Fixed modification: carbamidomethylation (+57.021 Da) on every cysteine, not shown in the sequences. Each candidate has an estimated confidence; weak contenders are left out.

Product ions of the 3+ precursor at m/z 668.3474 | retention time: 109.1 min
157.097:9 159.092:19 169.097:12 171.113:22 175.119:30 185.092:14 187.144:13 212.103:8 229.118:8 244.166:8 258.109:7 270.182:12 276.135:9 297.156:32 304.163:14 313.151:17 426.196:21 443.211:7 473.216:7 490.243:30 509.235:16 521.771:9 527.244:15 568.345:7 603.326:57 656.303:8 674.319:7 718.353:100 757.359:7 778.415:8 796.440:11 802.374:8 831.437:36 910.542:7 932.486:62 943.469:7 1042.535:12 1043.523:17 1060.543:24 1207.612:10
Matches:
1) LGVPAQETFQTIDLWER: almost certain
Modified residues: none
Chemical formula: C91H139N23O28
Share of listed intensity explained: 81%
Bond coverage: 11 of 16
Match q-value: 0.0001
Species: Bombyx mori
Order not shown by the fragments: L1-G2, P4-T8
Fragment ions: internal GV at 157.097 | imm. W at 159.092 | internal PA at 169.097 | b2 at 171.113 | y1 at 175.119 | internal ID at 229.118 | internal QE at 258.109 | b3 at 270.182 | internal FQ at 276.135 | internal PAQ at 297.156 | y2 at 304.163 | internal PAQE at 426.196 | y3-NH3 at 473.216 | y3 at 490.243 | y8-H2O²⁺ at 521.771 | internal PAQET at 527.244 | y4 at 603.326 | internal PAQETF at 674.319 | y5 at 718.353 | b8-H2O at 778.415 | y6 at 831.437 | y7 at 932.486 | y8-H2O at 1042.535 | y8-NH3 at 1043.523 | y8 at 1060.543 | y9 at 1207.612

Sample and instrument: This sample is of Bombyx mori origin. The sample: material: whole animal; time: pupa, day 3 post-pupation; stage: pupa. The proteins had been digested by trypsin. Note that the data were acquired on Orbitrap Exploris 480 with HCD fragmentation.